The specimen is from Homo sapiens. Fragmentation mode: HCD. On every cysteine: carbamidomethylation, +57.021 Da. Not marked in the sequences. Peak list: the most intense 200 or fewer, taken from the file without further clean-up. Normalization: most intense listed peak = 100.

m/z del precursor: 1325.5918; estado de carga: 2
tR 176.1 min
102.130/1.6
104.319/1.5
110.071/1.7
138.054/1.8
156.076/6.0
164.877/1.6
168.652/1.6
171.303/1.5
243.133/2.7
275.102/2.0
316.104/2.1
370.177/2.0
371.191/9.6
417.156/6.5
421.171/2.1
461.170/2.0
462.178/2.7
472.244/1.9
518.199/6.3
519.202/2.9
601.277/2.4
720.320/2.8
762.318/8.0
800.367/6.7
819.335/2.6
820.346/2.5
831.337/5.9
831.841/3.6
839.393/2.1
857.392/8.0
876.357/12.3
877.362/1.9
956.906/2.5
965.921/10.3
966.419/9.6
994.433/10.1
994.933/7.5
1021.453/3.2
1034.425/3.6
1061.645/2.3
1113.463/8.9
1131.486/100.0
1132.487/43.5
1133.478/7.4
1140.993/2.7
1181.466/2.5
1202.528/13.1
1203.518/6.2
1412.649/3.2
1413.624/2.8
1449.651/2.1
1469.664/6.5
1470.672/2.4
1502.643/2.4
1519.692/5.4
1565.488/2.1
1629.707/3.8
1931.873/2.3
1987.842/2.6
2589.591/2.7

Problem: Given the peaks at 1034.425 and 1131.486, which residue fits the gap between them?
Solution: The match is proline (P): gap 97.061, residue mass 97.053.

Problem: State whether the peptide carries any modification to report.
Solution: No, none to report.

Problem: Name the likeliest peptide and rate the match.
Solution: LEQYEGPGFCGPLAPGTGGPFTTCH
Est. probability: 99%
Close rivals: none

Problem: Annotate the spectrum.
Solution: 110.071 [imm H], 156.076 [y1], 243.133 [b2], 316.104 [y2], 371.191 [b3], 417.156 [y3], 421.171 [int. EQY], 462.178 [int. PGFC], 518.199 [y4], 519.202 [y4 isotope], 720.320 [b6], 762.318 [y6], 819.335 [y7], 820.346 [y7 isotope], 876.357 [y8], 877.362 [y8 isotope], 956.906 [y19-H2O++], 965.921 [y19++], 966.419 [y19++ isotope], 994.433 [y20++], 994.933 [y20++ isotope], 1021.453 [b9], 1034.425 [y10], 1113.463 [y11-H2O], 1131.486 [y11], 1132.487 [y11 isotope], 1181.466 [b10], 1202.528 [y12], 1412.649 [y14], 1469.664 [y15], 1470.672 [y15 isotope], 1502.643 [b14-NH3], 1519.692 [b14], 1629.707 [y16], 1987.842 [y20]

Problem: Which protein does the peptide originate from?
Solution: IgGFc-binding protein (FCGBP, Q9Y6R7), residues 1869 to 1893.

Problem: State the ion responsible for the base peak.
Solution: The m/z 1131.486 peak is y11, meaning the last 11 residues (PGTGGPFTTCH), charge 1+.

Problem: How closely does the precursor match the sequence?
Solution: The calculated value is m/z 1325.5887, and the resulting error is +2.4 ppm.

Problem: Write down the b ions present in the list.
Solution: b2, b3, b6, b9, b10 and b14.